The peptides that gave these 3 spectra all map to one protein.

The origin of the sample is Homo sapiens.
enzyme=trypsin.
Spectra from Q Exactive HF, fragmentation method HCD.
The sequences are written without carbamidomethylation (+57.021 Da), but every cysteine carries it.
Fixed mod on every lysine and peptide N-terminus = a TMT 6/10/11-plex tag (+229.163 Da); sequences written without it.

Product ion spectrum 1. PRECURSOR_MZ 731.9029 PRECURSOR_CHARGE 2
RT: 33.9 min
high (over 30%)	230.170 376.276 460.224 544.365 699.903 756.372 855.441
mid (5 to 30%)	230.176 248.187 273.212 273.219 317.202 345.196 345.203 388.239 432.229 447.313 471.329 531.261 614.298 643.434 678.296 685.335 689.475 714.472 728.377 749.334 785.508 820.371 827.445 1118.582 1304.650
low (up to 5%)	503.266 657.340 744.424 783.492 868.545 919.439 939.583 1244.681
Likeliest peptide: DDAM[Oxidation]AAVPAK
Match probability: 0.99
Peak assignments:
- y3, 544.37
- b6-CH4SO, 756.37
- whole tag, 230.17
- b2, 460.22
- parent-CH4SO++, 699.90
- y1, 376.28
- b7-CH4SO, 855.44
- b5-CH4SO, 685.34
- b3, 531.26
- b4-CH4SO, 614.30
- a2, 432.23
- y4, 643.43
- b6, 820.37
- y6, 785.51
- a1, 317.20
- y5, 714.47
- b5, 749.33
- b1, 345.20
- y2, 447.31
- b4, 678.30
- y8-CH4SO, 939.58
- a3, 503.27
- b7, 919.44
- y7-CH4SO, 868.55

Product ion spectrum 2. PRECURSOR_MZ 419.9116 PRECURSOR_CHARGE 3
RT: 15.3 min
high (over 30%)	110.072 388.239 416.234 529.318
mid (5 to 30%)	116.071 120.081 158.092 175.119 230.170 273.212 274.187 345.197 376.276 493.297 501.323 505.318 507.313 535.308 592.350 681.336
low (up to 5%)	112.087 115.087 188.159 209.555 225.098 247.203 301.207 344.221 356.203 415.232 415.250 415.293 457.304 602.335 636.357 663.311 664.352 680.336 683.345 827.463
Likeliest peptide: DALHSEK
Match probability: 0.99
Peak assignments:
- imm. H, 110.07
- b2, 416.23
- a2, 388.24
- b3, 529.32
- b1, 345.20
- y3, 592.35
- whole tag, 230.17
- y1, 376.28
- a3, 501.32
- y2, 505.32
- y4-H2O++, 356.20
- int(HS), 225.10

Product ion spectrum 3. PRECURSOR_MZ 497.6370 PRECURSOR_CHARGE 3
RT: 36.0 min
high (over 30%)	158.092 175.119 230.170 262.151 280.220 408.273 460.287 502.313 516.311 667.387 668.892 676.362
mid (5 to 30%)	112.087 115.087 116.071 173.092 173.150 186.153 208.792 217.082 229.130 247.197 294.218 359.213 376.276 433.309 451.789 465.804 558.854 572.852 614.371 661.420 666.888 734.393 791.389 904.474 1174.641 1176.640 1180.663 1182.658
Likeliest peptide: KLDSELTAR
Match probability: 0.99
Peak assignments:
- b5++, 516.31
- y1, 175.12
- whole tag, 230.17
- b3++, 408.27
- y6, 676.36
- y1-NH3, 158.09
- y4, 460.29
- b6++, 572.85
- b4++, 451.79
- y8, 904.47
- b1++, 294.22
- y7, 791.39
- imm. R-NH3, 112.09
- b7-H2O++, 614.37
- int(TA), 173.09
- int(SE), 217.08
- y2-NH3, 229.13

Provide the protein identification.
Protein diaphanous homolog 1 (DIAPH1, O60610).

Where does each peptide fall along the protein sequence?
KLDSELTAR (487-495), DALHSEK (521-527), DDAMAAVPAK (1240-1249).

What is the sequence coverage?
2% coverage, from 26 of 1272 residues.